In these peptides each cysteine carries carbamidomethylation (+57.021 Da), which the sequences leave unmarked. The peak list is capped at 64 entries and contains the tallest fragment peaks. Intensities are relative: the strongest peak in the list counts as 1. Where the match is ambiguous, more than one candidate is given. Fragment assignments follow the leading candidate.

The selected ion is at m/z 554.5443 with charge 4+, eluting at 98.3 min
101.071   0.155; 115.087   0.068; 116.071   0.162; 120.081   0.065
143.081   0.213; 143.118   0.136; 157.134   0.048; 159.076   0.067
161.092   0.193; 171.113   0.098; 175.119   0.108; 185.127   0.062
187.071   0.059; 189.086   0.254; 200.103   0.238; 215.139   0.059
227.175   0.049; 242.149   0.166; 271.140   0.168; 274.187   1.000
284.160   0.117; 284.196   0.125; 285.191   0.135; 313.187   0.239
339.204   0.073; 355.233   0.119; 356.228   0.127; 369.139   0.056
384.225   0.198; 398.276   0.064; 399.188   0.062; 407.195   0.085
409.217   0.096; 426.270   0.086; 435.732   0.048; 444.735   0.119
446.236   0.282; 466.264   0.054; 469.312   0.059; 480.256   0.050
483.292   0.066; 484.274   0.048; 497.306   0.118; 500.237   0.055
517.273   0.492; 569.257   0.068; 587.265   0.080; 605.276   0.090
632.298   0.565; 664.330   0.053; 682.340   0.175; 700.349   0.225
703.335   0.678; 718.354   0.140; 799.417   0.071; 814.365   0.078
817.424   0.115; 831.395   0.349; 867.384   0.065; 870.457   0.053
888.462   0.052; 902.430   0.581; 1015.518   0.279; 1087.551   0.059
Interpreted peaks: 175.12 -> y1 +R, 274.19 -> y2 +V, 446.24 -> y4 +GD, 517.27 -> y5 +A, 632.30 -> y6 +D, 703.34 -> y7 +A, 831.40 -> y8 +Q, 902.43 -> y9 +A, 1015.52 -> y10 +I, 189.09 -> b2 +ST, 605.28 -> b6, 718.35 -> b7 +L, 817.42 -> b8 +V, 888.46 -> b9 +A, 1087.55 -> b12 +AAG, 814.37 -> y8-NH3, 407.20 -> y8-H2O(2+), 284.16 -> b3-H2O, 500.24 -> b5-H2O, 587.27 -> b6-H2O, 700.35 -> b7-H2O, 799.42 -> b8-H2O, 870.46 -> b9-H2O, 161.09 -> a2, 115.09 -> internal AA-CO, 143.08 -> internal AA, 143.12 -> internal VA-CO, 157.13 -> internal IA-CO, 159.08 -> internal AD-CO, 171.11 -> internal VA, 185.13 -> internal IA, 187.07 -> internal AD, 200.10 -> internal AQ, 215.14 -> internal TL, 227.18 -> internal II, 242.15 -> internal VAA, 271.14 -> internal AQA, 284.20 -> internal LVA, 313.19 -> internal IAQ, 355.23 -> internal LVAA, 384.23 -> internal IAQA, 426.27 -> internal IIAQ, 101.07 -> imm Q
Possible sequences:
#1 STLTDSLVAAAGIIAQADAGDVR (0.99)
Modified residues: none
Mass error: -0.5 ppm
Taxon: Marchantia polymorpha
Stretches of unproven order: S1-T2, L3-S6, A10-G12, G20-D21

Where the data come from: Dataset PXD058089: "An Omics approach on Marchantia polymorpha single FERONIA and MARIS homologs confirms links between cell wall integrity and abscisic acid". The sample analysed here came from Marchantia polymorpha. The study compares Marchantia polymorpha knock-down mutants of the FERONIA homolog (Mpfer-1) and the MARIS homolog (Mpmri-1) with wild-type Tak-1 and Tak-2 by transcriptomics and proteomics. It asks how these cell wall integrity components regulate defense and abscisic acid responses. Experimental condition: run type: fraction series; material: thallus with rhizoids; pooled conditions: Tak-1, Tak-2, Mpfer-1, Mpmri-1; extract: strong cation exchange fractionation; fraction: SCX fraction 7. The protease here was trypsin. Fragment spectra were generated by HCD and measured on Q Exactive Plus.